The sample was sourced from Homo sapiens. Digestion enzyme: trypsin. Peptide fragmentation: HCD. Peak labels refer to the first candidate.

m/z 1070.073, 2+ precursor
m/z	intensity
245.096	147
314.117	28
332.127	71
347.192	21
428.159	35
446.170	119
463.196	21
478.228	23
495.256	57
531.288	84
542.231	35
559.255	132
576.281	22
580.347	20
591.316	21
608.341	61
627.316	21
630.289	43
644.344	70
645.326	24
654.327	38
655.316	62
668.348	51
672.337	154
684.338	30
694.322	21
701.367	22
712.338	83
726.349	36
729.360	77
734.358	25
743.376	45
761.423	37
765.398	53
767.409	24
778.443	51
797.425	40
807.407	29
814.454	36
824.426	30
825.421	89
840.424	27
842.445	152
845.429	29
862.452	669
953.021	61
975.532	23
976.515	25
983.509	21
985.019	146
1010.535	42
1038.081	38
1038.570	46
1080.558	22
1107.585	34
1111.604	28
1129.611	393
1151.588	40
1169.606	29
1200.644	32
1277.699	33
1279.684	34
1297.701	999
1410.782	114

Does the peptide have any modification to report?
The answer is yes: oxidation on M4.

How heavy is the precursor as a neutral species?
The m/z less the proton mass (1.00728), all multiplied by 2, is 2138.131 Da.

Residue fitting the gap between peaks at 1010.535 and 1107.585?
The distance between the peaks is 97.050, which fits the residue mass of proline (P), 97.053.

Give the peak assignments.
y5 (531.29); y6 (668.35); y7 (765.40); y8 (862.45); y9 (975.53); y11 (1129.61); y12 (1200.64); y13 (1297.70); y14 (1410.78); y19(2+) (985.02); b7 (729.36); b8 (842.45); b10 (1010.54); b11 (1107.59); b13 (1277.70); y8-NH3 (845.43); y19-CH4SO(2+) (953.02); y19-NH3(2+) (976.52); b7-NH3 (712.34); b8-CH4SO (778.44); b8-H2O (824.43); b8-NH3 (825.42); a7 (701.37); a8 (814.45); PM(+15.99) internal (245.10); PM(+15.99)S-H2O internal (314.12); PM(+15.99)S internal (332.13); PM(+15.99)SN internal (446.17); PM(+15.99)SNL internal (559.26); PM(+15.99)SNLL internal (672.34)

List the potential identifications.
{"VAPM(+15.99)SNLLPAPGLPPHGQQAK": 0.99}